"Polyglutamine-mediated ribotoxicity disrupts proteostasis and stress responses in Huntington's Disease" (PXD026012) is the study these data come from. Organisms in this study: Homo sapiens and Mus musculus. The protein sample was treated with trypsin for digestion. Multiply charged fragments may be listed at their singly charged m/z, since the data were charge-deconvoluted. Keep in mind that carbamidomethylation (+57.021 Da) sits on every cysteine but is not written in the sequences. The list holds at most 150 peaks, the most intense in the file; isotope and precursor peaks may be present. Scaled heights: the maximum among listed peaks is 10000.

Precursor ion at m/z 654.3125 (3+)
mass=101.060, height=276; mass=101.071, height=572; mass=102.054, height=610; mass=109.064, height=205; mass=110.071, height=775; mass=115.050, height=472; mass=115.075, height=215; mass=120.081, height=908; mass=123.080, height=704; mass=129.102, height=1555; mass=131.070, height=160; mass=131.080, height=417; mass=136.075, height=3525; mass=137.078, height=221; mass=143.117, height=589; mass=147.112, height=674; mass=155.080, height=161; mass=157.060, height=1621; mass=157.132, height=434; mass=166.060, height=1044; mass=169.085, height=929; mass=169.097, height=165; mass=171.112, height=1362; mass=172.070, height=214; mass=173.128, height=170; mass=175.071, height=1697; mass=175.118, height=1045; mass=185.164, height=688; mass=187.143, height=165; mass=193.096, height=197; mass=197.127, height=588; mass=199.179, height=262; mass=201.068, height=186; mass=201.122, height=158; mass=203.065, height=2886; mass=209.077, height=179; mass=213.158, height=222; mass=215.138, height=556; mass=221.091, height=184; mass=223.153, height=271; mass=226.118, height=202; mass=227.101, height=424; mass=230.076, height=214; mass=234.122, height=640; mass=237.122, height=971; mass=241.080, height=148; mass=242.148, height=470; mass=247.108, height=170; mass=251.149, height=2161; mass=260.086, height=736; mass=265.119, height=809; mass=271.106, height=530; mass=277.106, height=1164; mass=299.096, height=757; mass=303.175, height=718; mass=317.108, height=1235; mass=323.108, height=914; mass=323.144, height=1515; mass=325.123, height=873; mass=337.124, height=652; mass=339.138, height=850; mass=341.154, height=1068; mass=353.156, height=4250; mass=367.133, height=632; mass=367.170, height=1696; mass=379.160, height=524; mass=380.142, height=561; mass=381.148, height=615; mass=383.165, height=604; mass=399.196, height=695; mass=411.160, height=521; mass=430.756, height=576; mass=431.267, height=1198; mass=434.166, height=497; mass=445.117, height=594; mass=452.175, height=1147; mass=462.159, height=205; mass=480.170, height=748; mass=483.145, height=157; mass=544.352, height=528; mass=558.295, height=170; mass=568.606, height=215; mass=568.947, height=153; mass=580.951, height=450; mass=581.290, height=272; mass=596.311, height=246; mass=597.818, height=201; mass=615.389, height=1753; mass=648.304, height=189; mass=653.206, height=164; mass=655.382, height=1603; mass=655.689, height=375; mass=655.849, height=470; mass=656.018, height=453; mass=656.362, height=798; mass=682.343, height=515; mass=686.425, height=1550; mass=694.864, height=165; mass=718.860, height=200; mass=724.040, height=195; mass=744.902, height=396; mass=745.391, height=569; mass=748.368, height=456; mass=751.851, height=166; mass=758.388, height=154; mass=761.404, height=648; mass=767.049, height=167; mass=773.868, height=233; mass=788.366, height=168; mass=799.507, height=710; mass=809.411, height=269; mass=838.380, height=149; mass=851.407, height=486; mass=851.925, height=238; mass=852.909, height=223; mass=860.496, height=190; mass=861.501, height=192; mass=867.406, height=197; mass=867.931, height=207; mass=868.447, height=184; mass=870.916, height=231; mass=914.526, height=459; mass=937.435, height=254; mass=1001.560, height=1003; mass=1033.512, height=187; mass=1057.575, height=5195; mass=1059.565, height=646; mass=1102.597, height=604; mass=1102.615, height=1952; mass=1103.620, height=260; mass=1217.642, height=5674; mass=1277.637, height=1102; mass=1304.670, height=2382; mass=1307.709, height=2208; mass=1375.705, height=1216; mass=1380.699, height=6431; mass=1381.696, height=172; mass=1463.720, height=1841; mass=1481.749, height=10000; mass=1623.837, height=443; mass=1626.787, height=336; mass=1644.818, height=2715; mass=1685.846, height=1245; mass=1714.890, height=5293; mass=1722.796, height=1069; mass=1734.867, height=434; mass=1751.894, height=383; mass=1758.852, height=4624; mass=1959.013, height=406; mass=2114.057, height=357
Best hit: SDGGYTYDTSDLAAIKQR [99%]
PTMs: none
Precursor mass error: -0.9 ppm
Explained intensity: 44%
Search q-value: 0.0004
Precursor neutral mass: 1959.916 Da
Residues the ladder does not order: none
Interpreted peaks: 101.07 = Q immonium, 115.05 = internal GG, 136.08 = Y immonium, 137.08 = Y immonium iso1, 175.07 = a2, 175.12 = y1, 193.10 = internal GY-CO, 203.07 = b2, 221.09 = internal GY, 230.08 = internal DGG, 237.12 = internal YT-CO, 247.11 = internal YT-H2O, 260.09 = b3, 265.12 = internal YT, 299.10 = b4-H2O, 303.18 = y2, 317.11 = b4, 379.16 = internal GGYT, 380.14 = internal TYD, 431.27 = y3, 452.18 = a5, 462.16 = b5-H2O, 480.17 = b5, 544.35 = y4, 615.39 = y5, 648.30 = prec-H2O^3, 682.34 = y12-NH3^2, 686.43 = y6, 799.51 = y7, 870.92 = y16-H2O^2, 914.53 = y8, 937.44 = y17^2, 1001.56 = y9, 1102.62 = y10, 1103.62 = y10 iso1, 1217.64 = y11, 1380.70 = y12, 1381.70 = y12 iso1, 1481.75 = y13, 1626.79 = y14-H2O, 1644.82 = y14, 1758.85 = y16